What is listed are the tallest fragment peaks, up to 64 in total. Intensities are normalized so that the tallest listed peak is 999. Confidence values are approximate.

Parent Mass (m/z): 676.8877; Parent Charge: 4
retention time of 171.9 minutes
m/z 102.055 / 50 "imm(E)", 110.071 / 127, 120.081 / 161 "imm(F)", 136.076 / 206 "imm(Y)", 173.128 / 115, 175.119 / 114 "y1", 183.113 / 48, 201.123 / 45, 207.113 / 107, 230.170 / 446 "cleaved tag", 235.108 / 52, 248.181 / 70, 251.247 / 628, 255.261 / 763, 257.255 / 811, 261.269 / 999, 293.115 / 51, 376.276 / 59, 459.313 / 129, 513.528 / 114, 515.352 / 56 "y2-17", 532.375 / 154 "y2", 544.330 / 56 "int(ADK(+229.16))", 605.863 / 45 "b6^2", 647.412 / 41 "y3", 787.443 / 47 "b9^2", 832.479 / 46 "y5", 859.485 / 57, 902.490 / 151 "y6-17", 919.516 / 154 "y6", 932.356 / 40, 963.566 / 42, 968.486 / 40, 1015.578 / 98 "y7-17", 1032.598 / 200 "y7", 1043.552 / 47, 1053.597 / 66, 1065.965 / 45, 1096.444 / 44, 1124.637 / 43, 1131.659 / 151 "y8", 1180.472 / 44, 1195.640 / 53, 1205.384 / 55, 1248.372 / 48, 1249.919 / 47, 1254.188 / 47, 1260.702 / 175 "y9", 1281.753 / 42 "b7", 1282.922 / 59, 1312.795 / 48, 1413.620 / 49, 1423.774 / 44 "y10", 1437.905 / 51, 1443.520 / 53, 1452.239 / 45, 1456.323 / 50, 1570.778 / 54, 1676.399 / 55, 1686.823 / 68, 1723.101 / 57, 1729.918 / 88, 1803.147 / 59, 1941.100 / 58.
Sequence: (+229.16)-FK(+229.16)EISFAYEVLSNADK(+229.16)R
ID confidence: confident, 99%
Mods: a TMT 6/10/11-plex tag on the N-terminus, a TMT 6/10/11-plex tag on K2 and a TMT 6/10/11-plex tag on K16
Elemental formula: C116[13C]12H201N26[15N]3O34
Monoisotopic mass: 2703.5204 Da
Explained intensity: 30%
Cleavages seen: 10 of 16
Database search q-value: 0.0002

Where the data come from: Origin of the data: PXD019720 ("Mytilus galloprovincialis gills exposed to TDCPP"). Sample source (organism): Mytilus galloprovincialis. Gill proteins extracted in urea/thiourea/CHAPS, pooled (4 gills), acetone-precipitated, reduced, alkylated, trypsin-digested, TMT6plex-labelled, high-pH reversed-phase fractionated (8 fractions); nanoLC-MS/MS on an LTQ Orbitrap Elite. Recorded for this sample: run type: fraction series; material: gills; mixed conditions: control, solvent control (acetone) and TDCPP 10 µg/L at 7 and 28 days; extract: high pH reversed-phase peptide fraction; fraction: fraction 7. Enzyme: trypsin. Analysis was carried out on LTQ Orbitrap Elite.